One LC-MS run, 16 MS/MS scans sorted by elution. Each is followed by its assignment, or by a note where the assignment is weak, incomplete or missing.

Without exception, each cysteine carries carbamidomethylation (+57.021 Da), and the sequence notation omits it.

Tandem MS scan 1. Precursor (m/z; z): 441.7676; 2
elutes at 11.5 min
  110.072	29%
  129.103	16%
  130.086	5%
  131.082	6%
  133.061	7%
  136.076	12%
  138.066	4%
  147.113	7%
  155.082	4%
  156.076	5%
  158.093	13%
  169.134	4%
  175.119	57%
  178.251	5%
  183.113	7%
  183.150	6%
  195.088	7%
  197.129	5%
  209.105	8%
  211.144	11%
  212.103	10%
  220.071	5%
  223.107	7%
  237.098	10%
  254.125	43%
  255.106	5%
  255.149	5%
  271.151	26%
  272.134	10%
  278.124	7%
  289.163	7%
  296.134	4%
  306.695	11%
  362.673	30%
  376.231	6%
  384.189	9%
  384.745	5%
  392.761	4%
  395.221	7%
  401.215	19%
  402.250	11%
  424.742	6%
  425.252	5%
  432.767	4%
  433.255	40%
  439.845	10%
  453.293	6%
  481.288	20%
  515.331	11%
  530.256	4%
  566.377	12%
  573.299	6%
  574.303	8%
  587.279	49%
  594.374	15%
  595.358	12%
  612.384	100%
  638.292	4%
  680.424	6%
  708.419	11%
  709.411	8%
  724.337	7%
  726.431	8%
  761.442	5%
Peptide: NRPLINR - almost certain, 99%
Mods: none; Calculated monoisotopic mass: 881.5195 Da; Precursor mass error: +1.3 ppm; Cleavages seen: 6 of 6; Precursor neutral mass: 881.521 Da; Cleavage: one end was not made by the enzyme
Explained peaks:
158.093  y1-NH3
175.119  y1
183.150  int(PL-CO)
211.144  int(PL)
254.125  b2-NH3
271.151  b2
272.134  y2-NH3
289.163  y2
306.695  y5²⁺
376.231  y6-NH3²⁺
384.745  y6²⁺
402.250  y3
432.767  precursor-H2O²⁺
433.255  precursor-NH3²⁺
453.293  a4
481.288  b4
515.331  y4
566.377  a5
594.374  b5
595.358  y5-NH3
612.384  y5
680.424  a6
708.419  b6

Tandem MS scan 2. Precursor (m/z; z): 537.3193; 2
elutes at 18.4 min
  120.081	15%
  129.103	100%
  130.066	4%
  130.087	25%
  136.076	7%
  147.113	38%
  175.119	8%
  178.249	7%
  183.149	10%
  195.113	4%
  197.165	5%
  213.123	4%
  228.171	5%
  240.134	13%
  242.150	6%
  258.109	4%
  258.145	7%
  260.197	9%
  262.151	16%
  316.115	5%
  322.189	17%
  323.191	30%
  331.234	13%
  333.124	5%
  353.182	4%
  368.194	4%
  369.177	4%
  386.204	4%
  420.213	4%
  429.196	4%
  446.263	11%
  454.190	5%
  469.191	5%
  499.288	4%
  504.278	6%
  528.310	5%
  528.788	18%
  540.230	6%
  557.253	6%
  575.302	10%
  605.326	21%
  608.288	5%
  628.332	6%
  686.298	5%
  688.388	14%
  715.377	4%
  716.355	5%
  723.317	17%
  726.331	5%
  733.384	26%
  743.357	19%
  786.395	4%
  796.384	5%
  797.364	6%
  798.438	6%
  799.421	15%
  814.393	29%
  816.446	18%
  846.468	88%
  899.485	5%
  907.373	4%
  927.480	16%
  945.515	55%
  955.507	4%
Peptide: KVLQTLESR - almost certain, 99%
Mods: none; Calculated monoisotopic mass: 1072.6241 Da; Precursor mass error: -0.0 ppm; Cleavages seen: 6 of 8; Precursor neutral mass: 1072.624 Da
Explained peaks:
175.119  y1
228.171  b2
262.151  y2
504.278  y4
528.310  precursor-H2O²⁺
605.326  y5
715.377  y6-H2O
716.355  y6-NH3
733.384  y6
846.468  y7

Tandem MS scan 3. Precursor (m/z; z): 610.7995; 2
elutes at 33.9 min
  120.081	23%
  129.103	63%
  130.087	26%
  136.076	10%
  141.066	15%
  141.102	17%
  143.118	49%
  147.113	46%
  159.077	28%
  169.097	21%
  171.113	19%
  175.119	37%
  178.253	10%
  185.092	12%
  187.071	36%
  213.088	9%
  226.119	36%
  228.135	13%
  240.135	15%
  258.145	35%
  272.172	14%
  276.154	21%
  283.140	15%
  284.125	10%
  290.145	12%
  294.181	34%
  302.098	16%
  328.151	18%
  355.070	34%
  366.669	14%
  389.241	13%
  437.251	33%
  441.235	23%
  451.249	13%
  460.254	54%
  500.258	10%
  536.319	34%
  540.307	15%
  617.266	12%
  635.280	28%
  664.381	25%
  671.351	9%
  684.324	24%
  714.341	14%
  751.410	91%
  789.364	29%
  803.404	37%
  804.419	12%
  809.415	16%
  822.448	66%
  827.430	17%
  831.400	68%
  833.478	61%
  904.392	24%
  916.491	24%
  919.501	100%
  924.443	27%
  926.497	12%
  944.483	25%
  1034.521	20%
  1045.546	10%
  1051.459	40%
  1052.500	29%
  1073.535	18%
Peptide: GEDPASQVYVR - almost certain, 99%
Mods: none; Calculated monoisotopic mass: 1219.5833 Da; Precursor mass error: +0.9 ppm; Cleavages seen: 8 of 10; Precursor neutral mass: 1219.584 Da; Cleavage: one end was not made by the enzyme
Explained peaks:
136.076  Y immonium
159.077  a2
175.119  y1
187.071  b2
284.125  int(DPA)
302.098  b3
437.251  y3
451.249  y8-H2O²⁺
460.254  y8²⁺
536.319  y4
664.381  y5
751.410  y6
822.448  y7
919.501  y8
1034.521  y9

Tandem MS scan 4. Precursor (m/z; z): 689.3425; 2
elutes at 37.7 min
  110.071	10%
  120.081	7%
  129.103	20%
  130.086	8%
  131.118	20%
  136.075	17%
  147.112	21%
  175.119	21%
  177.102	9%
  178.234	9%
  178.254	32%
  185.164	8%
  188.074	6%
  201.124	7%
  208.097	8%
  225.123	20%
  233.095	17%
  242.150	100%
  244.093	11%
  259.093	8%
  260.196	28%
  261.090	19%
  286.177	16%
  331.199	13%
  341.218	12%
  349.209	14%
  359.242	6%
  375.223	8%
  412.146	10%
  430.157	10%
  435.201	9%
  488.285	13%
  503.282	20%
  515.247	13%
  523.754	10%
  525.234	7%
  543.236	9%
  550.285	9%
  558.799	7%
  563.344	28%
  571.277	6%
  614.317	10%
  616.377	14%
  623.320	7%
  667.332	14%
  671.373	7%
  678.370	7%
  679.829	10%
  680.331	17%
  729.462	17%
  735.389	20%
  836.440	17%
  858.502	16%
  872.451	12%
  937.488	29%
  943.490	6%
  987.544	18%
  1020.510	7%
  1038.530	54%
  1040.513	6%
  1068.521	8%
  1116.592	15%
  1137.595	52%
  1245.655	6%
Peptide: MEEEELKEAIR selected as M+1 - almost certain, 99%
Mods: none; Calculated monoisotopic mass: 1375.6653 Da; Cleavages seen: 9 of 10; Precursor neutral mass: 1376.670 Da (M+1 peak)
Explained peaks:
175.119  y1
233.095  a2
261.090  b2
359.242  y3
488.285  y4
550.285  y9-NH3²⁺
558.799  y9²⁺
614.317  y10-H2O²⁺
616.377  y5
623.320  y10²⁺
679.829  precursor-H2O²⁺
680.331  precursor-NH3²⁺
729.462  y6
858.502  y7
987.544  y8
1116.592  y9

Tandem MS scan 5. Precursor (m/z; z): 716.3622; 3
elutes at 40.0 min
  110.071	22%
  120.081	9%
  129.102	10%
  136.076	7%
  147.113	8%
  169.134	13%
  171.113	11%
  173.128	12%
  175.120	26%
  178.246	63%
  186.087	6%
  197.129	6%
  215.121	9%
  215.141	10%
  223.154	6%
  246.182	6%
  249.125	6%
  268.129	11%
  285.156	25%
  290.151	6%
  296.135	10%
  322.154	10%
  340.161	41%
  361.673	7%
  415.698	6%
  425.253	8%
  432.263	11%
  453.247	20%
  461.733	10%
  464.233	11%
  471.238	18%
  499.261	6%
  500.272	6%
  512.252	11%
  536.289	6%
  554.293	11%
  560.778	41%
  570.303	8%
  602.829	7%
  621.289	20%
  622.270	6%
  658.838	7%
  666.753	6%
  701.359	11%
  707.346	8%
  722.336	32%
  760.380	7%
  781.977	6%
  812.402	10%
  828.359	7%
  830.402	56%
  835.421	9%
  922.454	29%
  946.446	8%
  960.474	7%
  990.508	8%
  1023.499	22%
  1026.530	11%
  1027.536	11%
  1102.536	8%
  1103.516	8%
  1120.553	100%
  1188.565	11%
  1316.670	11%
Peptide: TTHITFEPVPTSITGHHDR selected as M+1 - almost certain, 99%
Mods: none; Calculated monoisotopic mass: 2145.0603 Da; Cleavages seen: 14 of 18; Precursor neutral mass: 2146.065 Da (M+1 peak)
Explained peaks:
110.071  H immonium
120.081  F immonium
169.134  int(PV-CO)
175.120  y1
197.129  int(PV)
215.141  int(IT)
249.125  int(TF)
290.151  y2
296.135  int(TGH)
322.154  b3-H2O
340.161  b3
361.673  y6²⁺
415.698  b7²⁺
425.253  a4
453.247  b4
461.733  y8²⁺
464.233  b8²⁺
500.272  int(PTSIT)
512.252  y9²⁺
536.289  b5-H2O
554.293  b5
560.778  y10²⁺
621.289  y5
658.838  y12²⁺
701.359  b6
722.336  y6
812.402  b7-H2O
830.402  b7
835.421  y7
922.454  y8
1023.499  y9
1026.530  b9
1027.536  b9 isotope
1102.536  y10-H2O
1103.516  y10-NH3
1120.553  y10
1316.670  y12

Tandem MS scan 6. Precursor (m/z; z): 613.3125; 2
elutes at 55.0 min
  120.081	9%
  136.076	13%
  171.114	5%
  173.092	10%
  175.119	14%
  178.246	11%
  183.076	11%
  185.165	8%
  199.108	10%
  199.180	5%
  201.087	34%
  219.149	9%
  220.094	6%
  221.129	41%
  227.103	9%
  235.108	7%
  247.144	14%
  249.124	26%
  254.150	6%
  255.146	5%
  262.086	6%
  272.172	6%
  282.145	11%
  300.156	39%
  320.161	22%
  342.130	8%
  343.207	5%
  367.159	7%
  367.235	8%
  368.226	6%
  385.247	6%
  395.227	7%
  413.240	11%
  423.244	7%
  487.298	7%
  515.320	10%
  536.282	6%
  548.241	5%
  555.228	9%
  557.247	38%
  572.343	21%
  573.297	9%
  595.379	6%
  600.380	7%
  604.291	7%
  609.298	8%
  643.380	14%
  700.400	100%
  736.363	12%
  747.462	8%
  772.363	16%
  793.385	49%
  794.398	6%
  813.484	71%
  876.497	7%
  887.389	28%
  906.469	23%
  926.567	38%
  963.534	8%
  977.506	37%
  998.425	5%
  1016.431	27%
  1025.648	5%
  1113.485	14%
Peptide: TFALGYTEAPR - almost certain, 99%
Mods: none; Calculated monoisotopic mass: 1224.6139 Da; Precursor mass error: -2.8 ppm; Cleavages seen: 8 of 10; Precursor neutral mass: 1224.610 Da; Cleavage: one end was not made by the enzyme
Explained peaks:
120.081  F immonium
136.076  Y immonium
175.119  y1
221.129  a2
249.124  b2
255.146  y2-NH3
272.172  y2
320.161  b3
343.207  y3
573.297  y5
736.363  y6
793.385  y7
906.469  y8
977.506  y9

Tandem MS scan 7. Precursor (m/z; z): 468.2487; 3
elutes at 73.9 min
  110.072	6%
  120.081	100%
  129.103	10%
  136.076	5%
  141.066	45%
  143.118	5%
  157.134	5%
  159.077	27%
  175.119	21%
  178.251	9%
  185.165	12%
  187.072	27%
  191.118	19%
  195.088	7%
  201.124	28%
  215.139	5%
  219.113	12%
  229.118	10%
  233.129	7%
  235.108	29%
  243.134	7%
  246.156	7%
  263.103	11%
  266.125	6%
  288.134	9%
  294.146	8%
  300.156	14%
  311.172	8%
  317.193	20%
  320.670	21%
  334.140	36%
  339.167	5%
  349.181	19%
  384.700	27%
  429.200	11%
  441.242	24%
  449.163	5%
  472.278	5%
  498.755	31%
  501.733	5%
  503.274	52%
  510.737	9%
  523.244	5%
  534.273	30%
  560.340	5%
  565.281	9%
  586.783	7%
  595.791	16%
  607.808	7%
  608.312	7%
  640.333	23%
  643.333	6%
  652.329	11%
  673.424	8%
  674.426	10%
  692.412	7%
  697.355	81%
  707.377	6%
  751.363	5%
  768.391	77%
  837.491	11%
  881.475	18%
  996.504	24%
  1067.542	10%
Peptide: VLGLPDGVAAPEVK with a potassium ion in place of a proton (+37.956 Da); the site is not settled - less likely, 30%
Precursor neutral mass: 1401.724 Da
Explained peaks:
129.103  y1-H2O
185.165  a2
472.278  y4
501.733  y10-H2O²⁺
510.737  y10²⁺
586.783  y12-H2O²⁺
595.791  y12²⁺
643.333  y13-H2O²⁺
652.329  y13²⁺

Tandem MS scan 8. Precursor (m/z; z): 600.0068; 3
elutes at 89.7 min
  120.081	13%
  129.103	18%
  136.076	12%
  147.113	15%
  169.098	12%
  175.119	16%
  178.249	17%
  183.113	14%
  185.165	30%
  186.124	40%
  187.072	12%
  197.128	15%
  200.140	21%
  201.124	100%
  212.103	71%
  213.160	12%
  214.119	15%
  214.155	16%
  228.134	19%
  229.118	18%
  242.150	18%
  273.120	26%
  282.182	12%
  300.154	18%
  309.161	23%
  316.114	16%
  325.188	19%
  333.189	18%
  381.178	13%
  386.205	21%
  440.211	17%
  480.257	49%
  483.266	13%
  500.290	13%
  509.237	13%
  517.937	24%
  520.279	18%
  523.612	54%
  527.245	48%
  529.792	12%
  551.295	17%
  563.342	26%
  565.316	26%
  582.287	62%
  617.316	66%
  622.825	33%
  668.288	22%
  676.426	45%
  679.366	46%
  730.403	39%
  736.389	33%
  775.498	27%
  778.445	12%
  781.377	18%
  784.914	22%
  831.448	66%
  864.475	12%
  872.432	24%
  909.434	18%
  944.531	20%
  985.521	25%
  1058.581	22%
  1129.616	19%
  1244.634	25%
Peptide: QLPPGETGELVITTLTK selected as M+1 - highly likely, 90%
Mods: none; Calculated monoisotopic mass: 1795.9931 Da; Cleavages seen: 6 of 16; Precursor neutral mass: 1796.999 Da (M+1 peak)
Explained peaks:
129.103  y1-H2O
147.113  y1
214.155  a2
242.150  b2
563.342  y5
676.426  y6
775.498  y7
778.445  y15²⁺
909.434  b9

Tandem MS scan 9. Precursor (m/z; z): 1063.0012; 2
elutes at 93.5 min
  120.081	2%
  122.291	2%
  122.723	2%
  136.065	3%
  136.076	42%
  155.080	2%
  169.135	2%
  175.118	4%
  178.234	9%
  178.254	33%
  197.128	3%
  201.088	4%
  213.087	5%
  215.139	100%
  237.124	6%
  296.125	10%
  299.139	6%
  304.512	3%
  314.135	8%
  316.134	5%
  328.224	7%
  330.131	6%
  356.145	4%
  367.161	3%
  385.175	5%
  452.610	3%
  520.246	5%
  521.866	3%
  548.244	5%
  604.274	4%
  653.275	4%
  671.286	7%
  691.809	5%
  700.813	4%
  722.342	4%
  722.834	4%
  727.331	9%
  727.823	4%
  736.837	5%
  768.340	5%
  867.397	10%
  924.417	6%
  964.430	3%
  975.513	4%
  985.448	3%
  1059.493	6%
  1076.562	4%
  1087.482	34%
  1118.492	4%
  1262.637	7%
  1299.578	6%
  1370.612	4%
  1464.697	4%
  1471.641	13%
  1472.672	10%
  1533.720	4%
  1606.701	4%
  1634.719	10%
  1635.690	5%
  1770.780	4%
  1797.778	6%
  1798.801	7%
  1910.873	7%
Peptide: TYGPDHPVGYPDTAYYLPV - almost certain, 99%
Mods: none; Calculated monoisotopic mass: 2123.9840 Da; Precursor mass error: +1.8 ppm; Cleavages seen: 11 of 18; Precursor neutral mass: 2123.988 Da; Cleavage: one end was not made by the enzyme
Explained peaks:
136.076  Y immonium
155.080  int(GP)
197.128  y2-H2O
213.087  int(PD)
215.139  y2
237.124  a2
296.125  int(PDT-H2O)
314.135  int(PDT)
328.224  y3
385.175  int(PDTA)
653.275  b6-H2O
671.286  b6
691.809  b13-H2O²⁺
700.813  b13²⁺
727.331  b14-H2O²⁺
768.340  b7
867.397  b8
924.417  b9
1059.493  a10
1087.482  b10
1299.578  b12
1471.641  b14
1634.719  b15
1797.778  b16
1910.873  b17

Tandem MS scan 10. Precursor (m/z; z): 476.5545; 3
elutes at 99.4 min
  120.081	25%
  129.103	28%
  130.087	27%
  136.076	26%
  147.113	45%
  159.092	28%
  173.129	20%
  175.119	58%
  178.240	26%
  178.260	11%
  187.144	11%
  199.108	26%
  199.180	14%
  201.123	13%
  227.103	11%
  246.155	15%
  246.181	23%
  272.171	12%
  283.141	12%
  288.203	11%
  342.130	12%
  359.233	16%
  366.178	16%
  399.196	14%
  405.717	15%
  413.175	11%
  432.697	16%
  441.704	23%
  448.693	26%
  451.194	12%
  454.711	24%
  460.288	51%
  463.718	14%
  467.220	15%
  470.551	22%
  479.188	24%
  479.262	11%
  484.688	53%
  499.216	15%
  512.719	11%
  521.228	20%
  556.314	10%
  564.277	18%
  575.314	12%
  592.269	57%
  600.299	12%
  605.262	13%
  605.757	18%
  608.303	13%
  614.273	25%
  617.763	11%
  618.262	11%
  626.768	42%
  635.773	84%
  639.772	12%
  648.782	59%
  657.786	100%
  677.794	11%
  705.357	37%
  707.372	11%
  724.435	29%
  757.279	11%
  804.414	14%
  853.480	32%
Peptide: ISWDEALDTIAR with a calcium ion in place of two protons (+37.947 Da) (unlocalised) - highly likely, 90%
Precursor neutral mass: 1426.642 Da
Explained peaks:
159.092  W immonium
173.129  a2
175.119  y1
201.123  b2
246.155  y2
454.711  y8-H2O²⁺
460.288  y4
463.718  y8²⁺
470.551  precursor-H2O³⁺
512.719  y9-NH3²⁺
521.228  y9²⁺
575.314  y5
605.262  y10-H2O²⁺
605.757  y10-NH3²⁺
614.273  y10²⁺
648.782  y11-H2O²⁺
657.786  y11²⁺

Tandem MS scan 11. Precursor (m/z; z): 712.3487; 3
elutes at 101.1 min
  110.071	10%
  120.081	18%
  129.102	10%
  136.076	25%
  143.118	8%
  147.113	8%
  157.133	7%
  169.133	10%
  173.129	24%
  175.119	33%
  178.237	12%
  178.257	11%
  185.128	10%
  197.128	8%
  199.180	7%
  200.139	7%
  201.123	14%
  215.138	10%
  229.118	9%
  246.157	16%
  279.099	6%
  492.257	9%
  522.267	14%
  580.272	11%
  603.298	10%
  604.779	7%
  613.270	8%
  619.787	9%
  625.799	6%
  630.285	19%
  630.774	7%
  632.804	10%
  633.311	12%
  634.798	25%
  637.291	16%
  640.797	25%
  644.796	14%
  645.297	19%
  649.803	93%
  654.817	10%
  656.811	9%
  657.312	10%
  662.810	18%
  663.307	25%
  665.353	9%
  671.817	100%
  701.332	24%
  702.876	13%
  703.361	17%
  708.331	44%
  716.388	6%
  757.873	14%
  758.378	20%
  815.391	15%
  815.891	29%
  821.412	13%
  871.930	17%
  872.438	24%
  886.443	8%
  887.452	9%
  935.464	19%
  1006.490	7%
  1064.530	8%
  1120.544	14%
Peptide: QAMVEAIGDVNANIADFEAR selected as M+1 - almost certain, 99%
Mods: none; Calculated monoisotopic mass: 2133.0161 Da; Cleavages seen: 10 of 19; Precursor neutral mass: 2134.024 Da (M+1 peak)
Explained peaks:
120.081  F immonium
175.119  y1
246.157  y2
522.267  y4
613.270  b6-NH3
630.285  b6
637.291  y5
708.331  y6
821.412  y7
935.464  y8
1006.490  y9
1120.544  y10

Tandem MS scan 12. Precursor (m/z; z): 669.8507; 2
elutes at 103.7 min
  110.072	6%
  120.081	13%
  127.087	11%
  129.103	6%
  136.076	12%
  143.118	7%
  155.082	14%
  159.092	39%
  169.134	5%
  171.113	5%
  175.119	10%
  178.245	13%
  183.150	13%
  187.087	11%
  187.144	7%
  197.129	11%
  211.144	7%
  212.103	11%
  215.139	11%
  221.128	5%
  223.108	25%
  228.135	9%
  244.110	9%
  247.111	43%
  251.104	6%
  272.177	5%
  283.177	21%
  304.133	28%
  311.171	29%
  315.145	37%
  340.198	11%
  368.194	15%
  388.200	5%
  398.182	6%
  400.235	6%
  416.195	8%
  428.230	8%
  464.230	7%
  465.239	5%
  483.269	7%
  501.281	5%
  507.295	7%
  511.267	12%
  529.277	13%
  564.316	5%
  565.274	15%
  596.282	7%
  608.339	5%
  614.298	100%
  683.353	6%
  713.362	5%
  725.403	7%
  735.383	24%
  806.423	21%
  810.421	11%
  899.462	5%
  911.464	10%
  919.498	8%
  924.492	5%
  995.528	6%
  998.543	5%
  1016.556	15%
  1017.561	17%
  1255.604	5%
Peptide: AGWITPVPGGVGPM - almost certain, 99%
Mods: none; Calculated monoisotopic mass: 1337.6802 Da; Precursor mass error: +5.0 ppm; Cleavages seen: 7 of 13; Precursor neutral mass: 1337.687 Da; Cleavage: one end was not made by the enzyme
Explained peaks:
127.087  int(PG-CO)
155.082  int(PG)
159.092  W immonium
169.134  int(PV-CO)
187.144  int(IT-CO)
197.129  int(PV)
212.103  int(PGG)
215.139  int(IT)
244.110  int(GW)
247.111  y2
304.133  y3
311.171  int(VPGG)
315.145  b3
368.194  int(PGGVG)
400.235  a4
428.230  b4
501.281  a5
507.295  int(PVPGGV)
511.267  b5-H2O
529.277  b5
614.298  y7
713.362  y8
725.403  b7
810.421  y9
911.464  y10
1017.561  b11-H2O

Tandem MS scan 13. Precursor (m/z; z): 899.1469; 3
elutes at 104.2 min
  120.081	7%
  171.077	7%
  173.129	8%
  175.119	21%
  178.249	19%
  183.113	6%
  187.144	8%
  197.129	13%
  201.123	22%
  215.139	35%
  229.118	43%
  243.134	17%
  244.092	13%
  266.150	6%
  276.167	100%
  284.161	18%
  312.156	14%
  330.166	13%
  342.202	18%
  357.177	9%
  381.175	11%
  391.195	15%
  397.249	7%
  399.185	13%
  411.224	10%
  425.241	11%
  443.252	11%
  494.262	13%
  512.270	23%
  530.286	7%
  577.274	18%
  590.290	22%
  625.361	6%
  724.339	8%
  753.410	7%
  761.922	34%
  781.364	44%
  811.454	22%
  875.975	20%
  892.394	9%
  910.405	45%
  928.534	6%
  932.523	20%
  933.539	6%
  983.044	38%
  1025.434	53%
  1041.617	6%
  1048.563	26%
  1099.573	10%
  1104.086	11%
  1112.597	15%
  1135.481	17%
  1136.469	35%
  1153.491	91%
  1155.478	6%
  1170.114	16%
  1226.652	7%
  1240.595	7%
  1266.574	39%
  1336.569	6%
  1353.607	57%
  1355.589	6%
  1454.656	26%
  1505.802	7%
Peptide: ELLDQMTLEVPGLRPALLDNETAR selected as M+1 - almost certain, 98%
Mods: none; Calculated monoisotopic mass: 2693.4058 Da; Cleavages seen: 12 of 23; Precursor neutral mass: 2694.419 Da (M+1 peak)
Explained peaks:
175.119  y1
215.139  a2
243.134  b2
342.202  int(LLD)
357.177  int(LDQ)
443.252  int(TLEV)
590.290  y5
753.410  y14-NH3²⁺
761.922  y14²⁺
811.454  y15²⁺
875.975  y16²⁺
932.523  y17²⁺
983.044  y18²⁺
1048.563  y19²⁺
1099.573  y10
1104.086  y20-NH3²⁺
1112.597  y20²⁺
1170.114  y21²⁺
1226.652  y22²⁺
1505.802  y14-NH3

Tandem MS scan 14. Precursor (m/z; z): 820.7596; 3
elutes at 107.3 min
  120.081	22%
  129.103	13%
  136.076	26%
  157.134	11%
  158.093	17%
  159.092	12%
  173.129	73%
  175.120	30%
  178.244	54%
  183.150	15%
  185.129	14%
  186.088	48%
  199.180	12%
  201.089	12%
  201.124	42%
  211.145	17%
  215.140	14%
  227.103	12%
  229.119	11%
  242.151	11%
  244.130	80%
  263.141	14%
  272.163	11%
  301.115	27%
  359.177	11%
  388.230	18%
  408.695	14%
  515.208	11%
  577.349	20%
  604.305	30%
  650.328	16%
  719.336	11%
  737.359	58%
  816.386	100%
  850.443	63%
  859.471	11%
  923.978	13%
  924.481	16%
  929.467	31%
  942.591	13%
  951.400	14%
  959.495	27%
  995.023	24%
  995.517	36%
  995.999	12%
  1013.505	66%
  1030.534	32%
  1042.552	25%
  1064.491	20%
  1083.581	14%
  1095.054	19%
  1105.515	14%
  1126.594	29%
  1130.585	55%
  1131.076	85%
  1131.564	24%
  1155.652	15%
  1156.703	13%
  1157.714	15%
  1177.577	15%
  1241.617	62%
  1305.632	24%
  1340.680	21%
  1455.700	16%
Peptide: TVAEAAAEADIIQILLPDETQAR plus a sodium ion in place of a proton (+21.982 Da), site not determined - highly likely, 90%
Precursor neutral mass: 2459.257 Da
Explained peaks:
158.093  y1-NH3
173.129  a2
175.120  y1
183.150  int(LP-CO)
201.089  int(AE)
201.124  b2
211.145  int(LP)
242.151  int(IQ)
272.163  b3
408.695  y7²⁺
604.305  y5
719.336  y6
816.386  y7
850.443  y15-H2O²⁺
859.471  y15²⁺
923.978  y16²⁺
924.481  y16²⁺ isotope
929.467  y8
951.400  b10
959.495  y17²⁺
995.023  y18²⁺
995.517  y18²⁺ isotope
1030.534  y19²⁺
1042.552  y9
1064.491  b11
1095.054  y20²⁺
1130.585  y21²⁺
1155.652  y10
1177.577  b12
1305.632  b13

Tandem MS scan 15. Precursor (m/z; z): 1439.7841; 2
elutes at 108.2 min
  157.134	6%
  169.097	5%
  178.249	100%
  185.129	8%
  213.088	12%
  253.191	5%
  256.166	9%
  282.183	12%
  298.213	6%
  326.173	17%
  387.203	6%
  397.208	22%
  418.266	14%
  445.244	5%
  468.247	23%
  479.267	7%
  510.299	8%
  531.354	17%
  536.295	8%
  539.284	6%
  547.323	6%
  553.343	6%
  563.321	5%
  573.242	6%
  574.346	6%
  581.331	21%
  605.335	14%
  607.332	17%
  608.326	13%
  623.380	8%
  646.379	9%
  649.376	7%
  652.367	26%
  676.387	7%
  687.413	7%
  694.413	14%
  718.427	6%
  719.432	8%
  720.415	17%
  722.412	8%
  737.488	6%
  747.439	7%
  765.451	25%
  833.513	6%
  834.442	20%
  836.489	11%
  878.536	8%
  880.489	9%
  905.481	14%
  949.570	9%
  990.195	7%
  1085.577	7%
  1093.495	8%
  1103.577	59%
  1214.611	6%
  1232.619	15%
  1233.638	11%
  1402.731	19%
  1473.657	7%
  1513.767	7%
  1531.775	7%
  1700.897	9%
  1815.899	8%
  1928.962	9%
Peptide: ALLPDLAALALDGLQGLEPTAGMDIGTLK selected as M+1 - about even, 50%; else ALLPDLAALALDGLQGLEPTAGMDIGTIK selected as M+1 - about even, 50%
Precursor neutral mass: 2877.554 Da (M+1 peak)
Explained peaks under the best match:
157.134  a2
185.129  b2
213.088  int(PD)
256.166  int(LAA)
298.213  b3
326.173  int(LPD)
397.208  int(PDLA)
418.266  y4
468.247  int(PDLAA)
510.299  b5
531.354  y5
581.331  int(PDLAAL)
623.380  b6
646.379  y6
694.413  b7
747.439  b8-H2O
765.451  b8
834.442  y8
878.536  b9
905.481  y9
949.570  b10
1085.577  y11-H2O
1103.577  y11
1214.611  y12-H2O
1232.619  y12
1233.638  y25-NH3²⁺
1402.731  y14
1513.767  y15-NH3
1700.897  y17
1815.899  y18

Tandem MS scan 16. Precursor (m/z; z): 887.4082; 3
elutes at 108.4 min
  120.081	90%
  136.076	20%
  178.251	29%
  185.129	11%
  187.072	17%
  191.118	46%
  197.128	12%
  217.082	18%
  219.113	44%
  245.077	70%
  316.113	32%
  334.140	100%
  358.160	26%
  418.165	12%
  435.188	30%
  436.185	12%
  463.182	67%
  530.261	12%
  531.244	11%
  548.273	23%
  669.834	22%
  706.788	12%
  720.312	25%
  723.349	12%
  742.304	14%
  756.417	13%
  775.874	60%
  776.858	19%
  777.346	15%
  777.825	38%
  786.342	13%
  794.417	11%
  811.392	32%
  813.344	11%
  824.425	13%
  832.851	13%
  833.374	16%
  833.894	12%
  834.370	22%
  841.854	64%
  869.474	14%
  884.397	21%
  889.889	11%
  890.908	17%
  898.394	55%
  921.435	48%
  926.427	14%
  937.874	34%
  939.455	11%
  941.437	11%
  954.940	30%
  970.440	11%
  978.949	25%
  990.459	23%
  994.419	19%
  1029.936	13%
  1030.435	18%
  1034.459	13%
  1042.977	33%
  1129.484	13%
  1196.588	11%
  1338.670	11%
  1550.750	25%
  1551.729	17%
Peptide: FADEIGADGYAPDAASAVDLAAQLLAS, carrying a calcium ion in place of two protons (+37.947 Da) at an undetermined site - about even, 40%
Precursor neutral mass: 2659.203 Da
Explained peaks:
120.081  F immonium
136.076  Y immonium
191.118  a2
219.113  b2
316.113  int(ADE)
334.140  b3
358.160  int(DEI)
435.188  a4
463.182  b4
921.435  y9-H2O
939.455  y9
1196.588  y12
1338.670  y14
1550.750  y16

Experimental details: Species of origin: Moorella thermoacetica ATCC 39073. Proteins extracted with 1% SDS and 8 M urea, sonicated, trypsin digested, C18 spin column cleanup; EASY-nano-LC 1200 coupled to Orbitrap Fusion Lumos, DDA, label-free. Experimental condition: strain: ATCC 39073. Cleaved with trypsin. MS instrument: Orbitrap Fusion Lumos | fragmentation: HCD.